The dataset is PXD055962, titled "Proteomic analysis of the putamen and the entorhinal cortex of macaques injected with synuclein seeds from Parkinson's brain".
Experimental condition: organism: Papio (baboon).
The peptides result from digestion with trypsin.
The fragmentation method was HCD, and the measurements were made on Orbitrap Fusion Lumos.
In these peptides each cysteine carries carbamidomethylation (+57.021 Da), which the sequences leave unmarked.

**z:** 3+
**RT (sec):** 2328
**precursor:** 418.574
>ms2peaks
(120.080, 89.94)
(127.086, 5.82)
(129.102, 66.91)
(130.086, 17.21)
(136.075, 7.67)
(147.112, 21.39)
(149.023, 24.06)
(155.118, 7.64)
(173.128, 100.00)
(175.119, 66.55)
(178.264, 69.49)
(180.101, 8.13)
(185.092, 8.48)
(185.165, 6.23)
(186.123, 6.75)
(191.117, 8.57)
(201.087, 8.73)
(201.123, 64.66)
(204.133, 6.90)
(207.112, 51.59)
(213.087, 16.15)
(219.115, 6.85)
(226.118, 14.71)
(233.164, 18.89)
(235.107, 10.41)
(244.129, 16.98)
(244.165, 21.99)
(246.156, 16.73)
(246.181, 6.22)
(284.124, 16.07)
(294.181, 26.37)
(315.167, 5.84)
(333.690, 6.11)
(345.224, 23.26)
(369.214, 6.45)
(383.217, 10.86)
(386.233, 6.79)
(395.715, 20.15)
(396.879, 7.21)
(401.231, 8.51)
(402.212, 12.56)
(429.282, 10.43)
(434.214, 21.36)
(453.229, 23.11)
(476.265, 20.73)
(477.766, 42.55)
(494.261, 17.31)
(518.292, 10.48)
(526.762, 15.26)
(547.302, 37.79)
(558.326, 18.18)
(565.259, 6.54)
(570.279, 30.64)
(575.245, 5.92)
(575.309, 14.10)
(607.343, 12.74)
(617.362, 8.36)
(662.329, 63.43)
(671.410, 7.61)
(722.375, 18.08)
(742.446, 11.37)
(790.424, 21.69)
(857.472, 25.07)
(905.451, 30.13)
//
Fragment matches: 129.102 is y1-H2O; 130.086 is y1-NH3; 147.112 is y1; 173.128 is a2; 201.123 is b2; 244.165 is y2; 284.124 is internal PDA; 315.167 is internal EGK; 429.282 is y4; 477.766 is y9++; 494.261 is b5-H2O; 518.292 is y10-H2O++; 558.326 is y5; 671.410 is y6; 742.446 is y7; 857.472 is y8
Rank 1: SLVPDALEGKPK (prob. 0.99)
Modifications: none | Formula: C56H96N14O18 | Theoretical neutral mass: 1252.7027 Da | Intensity explained: 33% | Backbone bonds with an ion: 9 of 11 | Source protein: Serine racemase (SRR, A0A096P2C1) | Residues: 66-77 | Neutral mass: 1252.700 Da